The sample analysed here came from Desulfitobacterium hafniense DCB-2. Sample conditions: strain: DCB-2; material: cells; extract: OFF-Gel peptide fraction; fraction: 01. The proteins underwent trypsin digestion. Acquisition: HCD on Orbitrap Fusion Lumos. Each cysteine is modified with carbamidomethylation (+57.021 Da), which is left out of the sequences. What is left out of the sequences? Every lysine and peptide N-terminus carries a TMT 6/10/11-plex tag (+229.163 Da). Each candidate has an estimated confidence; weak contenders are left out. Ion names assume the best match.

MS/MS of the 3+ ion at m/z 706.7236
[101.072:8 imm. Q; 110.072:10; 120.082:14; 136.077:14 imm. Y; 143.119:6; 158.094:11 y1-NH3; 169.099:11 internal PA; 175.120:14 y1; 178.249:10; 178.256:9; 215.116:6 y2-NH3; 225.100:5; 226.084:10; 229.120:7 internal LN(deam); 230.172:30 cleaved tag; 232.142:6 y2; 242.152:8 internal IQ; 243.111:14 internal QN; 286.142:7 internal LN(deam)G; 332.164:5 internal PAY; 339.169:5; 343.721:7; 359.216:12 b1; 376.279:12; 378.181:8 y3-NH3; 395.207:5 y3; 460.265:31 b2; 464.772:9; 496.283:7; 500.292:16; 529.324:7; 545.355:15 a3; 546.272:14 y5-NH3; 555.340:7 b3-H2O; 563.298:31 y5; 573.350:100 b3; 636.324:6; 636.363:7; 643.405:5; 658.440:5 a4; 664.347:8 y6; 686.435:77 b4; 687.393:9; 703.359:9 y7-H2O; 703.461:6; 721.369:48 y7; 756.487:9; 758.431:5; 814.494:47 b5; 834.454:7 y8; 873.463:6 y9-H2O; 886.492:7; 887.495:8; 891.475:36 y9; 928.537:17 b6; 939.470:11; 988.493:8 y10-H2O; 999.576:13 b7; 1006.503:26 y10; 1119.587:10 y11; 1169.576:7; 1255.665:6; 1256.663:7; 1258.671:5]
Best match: ETIIQNALN(deam)GIGTPAYGR, 99%
Mods: deamidation on N9 | Error: +8.0 ppm | Share of listed intensity explained: 75% | Protein: Extracellular solute-binding protein family 5 (Dhaf_1271, B8G1B3) | Measured neutral mass: 2117.149 Da